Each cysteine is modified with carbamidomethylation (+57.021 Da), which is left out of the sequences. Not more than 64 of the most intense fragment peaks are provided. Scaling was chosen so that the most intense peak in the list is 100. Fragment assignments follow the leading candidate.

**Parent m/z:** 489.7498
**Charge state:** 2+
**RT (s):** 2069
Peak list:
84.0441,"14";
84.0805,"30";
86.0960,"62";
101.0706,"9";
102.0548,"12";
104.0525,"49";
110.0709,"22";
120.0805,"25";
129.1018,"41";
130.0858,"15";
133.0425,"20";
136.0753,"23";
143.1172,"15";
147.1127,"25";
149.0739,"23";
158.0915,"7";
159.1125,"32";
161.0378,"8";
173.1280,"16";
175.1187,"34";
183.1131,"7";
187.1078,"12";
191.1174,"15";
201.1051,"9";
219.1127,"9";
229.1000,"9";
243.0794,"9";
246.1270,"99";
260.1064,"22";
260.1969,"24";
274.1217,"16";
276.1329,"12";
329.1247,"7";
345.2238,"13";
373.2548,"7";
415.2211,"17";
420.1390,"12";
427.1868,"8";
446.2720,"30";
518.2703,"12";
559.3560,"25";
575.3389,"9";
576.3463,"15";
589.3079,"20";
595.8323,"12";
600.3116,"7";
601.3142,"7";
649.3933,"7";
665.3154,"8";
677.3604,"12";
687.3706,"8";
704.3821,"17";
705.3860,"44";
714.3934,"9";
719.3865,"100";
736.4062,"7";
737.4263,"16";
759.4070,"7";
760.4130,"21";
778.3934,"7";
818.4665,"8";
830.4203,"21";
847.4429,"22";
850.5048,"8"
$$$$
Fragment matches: 84.0441 -> Q-NH3 immonium; 86.0960 -> L/I immonium; 101.0706 -> Q immonium; 104.0525 -> M immonium; 133.0425 -> C(cam) immonium; 158.0915 -> y1-NH3; 175.1187 -> y1; 243.0794 -> b2-NH3; 260.1064 -> b2; 345.2238 -> y3; 415.2211 -> y7-H2O(2+); 420.1390 -> b3; 446.2720 -> y4; 559.3560 -> y5; 719.3865 -> y6; 830.4203 -> y7-NH3; 847.4429 -> y7
Sequences that fit:
  MQCITGLR - high, 90%
Formula: C39H71N13O12S2
Bond coverage: 6 of 7
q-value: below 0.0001
Source protein: Nicotinate phosphoribosyltransferase (TGME49_208530, A0A125YMB6)
Protein positions: 541-548
Observed mass: 977.485 Da

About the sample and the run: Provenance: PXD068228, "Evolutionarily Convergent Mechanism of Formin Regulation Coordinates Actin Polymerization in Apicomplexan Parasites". The biological source of the sample is Toxoplasma gondii ME49. The sample: strain: ME49; extract: in-gel tryptic digest. Enzymatic digestion was performed using trypsin. Mass spectrometer: Orbitrap Eclipse.